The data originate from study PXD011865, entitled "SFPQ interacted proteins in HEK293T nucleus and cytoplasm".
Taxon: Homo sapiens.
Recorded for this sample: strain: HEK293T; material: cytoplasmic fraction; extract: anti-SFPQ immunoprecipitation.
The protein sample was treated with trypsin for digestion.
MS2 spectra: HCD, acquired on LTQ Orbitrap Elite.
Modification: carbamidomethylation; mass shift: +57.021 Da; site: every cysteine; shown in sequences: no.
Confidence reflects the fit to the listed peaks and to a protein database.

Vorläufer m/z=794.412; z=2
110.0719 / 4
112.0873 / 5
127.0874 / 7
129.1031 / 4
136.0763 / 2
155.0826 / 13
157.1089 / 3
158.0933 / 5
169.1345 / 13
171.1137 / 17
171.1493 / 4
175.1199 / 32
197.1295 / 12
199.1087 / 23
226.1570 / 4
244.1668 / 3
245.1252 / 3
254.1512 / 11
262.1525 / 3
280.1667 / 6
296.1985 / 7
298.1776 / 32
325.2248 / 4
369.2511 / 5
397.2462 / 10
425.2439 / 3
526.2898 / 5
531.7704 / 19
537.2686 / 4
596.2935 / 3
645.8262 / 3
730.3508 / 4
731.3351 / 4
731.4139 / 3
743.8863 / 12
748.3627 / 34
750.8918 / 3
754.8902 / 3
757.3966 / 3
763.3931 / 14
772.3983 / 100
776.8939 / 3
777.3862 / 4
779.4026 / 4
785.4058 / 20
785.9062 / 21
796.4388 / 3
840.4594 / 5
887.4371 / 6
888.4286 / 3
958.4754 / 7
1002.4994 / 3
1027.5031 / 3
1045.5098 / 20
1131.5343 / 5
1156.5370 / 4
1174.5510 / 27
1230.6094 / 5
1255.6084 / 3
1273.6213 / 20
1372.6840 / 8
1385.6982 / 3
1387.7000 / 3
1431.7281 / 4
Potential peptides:
1) TPVVESARPNSTSSR | 0.99
Modifications: none
Monoisotopic mass: 1586.8012 Da
Protein: Autism susceptibility gene 2 protein (AUTS2, Q8WXX7)
Protein positions: 946-960
Organism: Homo sapiens
Observed mass: 1586.809 Da
Order taken from the database: S6-R8, P9-N10, S11-S13
Assigned peaks: immonium R-NH3 = 112.0873, y1-H2O = 157.1089, y1-NH3 = 158.0933, internal PV-CO = 169.1345, a2 = 171.1137, y1 = 175.1199, internal PV = 197.1295, b2 = 199.1087, y2-NH3 = 245.1252, y2 = 262.1525, b3-H2O = 280.1667, internal PVV = 296.1985, b3 = 298.1776, a4 = 369.2511, b4 = 397.2462, internal PVVE = 425.2439, b5 = 526.2898, y10++ = 531.7704, y5 = 537.2686, y11++ = 596.2935, y12++ = 645.8262, y7-H2O = 730.3508, y7-NH3 = 731.3351, y14++ = 743.8863, y7 = 748.3627, precursor-H2O++ = 785.4058, precursor-NH3++ = 785.9062, b8 = 840.4594, y8-NH3 = 887.4371, y9-NH3 = 958.4754, y10-NH3 = 1045.5098, y11-NH3 = 1174.5510, y12-NH3 = 1273.6213, y13-NH3 = 1372.6840